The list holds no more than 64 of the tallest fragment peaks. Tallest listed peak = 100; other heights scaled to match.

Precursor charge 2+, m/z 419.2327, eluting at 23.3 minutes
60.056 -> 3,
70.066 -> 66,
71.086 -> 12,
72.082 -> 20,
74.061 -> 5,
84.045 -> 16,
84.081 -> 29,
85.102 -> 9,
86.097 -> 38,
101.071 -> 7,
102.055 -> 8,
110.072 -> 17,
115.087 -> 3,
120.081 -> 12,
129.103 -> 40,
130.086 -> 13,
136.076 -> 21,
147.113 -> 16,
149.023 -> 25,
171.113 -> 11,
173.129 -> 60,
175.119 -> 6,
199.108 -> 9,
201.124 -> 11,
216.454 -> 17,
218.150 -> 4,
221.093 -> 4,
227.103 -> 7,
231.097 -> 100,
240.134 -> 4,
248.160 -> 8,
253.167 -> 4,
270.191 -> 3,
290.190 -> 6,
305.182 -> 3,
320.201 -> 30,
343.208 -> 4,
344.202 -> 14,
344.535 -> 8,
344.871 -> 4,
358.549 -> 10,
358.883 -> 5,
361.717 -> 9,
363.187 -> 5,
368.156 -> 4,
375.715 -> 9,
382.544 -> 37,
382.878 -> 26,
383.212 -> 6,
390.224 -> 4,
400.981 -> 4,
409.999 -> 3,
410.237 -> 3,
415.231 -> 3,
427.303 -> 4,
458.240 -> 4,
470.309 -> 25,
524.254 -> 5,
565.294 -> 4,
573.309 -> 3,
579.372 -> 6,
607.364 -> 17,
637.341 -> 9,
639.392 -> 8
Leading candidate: TEHPVVR
Confidence in the match: moderate
Competing matches: none
Measured neutral mass: 836.451 Da
Peak identities: 231.097 b2 | 70.066 Imm-P | 470.309 y4 | 72.082 Imm-V | 607.364 y5 | 110.072 Imm-H | 84.045 Imm-E-H2O | 102.055 Imm-E | 175.119 y1 | 74.061 a1 | 368.156 b3

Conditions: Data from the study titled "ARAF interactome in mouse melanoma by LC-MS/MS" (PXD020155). Origin (species): Mus musculus. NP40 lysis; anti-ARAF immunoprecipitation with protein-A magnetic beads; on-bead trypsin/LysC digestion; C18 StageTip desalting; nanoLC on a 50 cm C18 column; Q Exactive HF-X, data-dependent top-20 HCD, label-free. The sample: strain: NRAS-mutated mouse melanoma cells; material: cultured melanoma cells; medium: HAM F-12 with 10% fetal bovine serum; extract: anti-ARAF immunoprecipitation, on-bead tryptic digest. The proteins were cleaved with trypsin. Data were collected with HCD fragmentation on Q Exactive HF-X.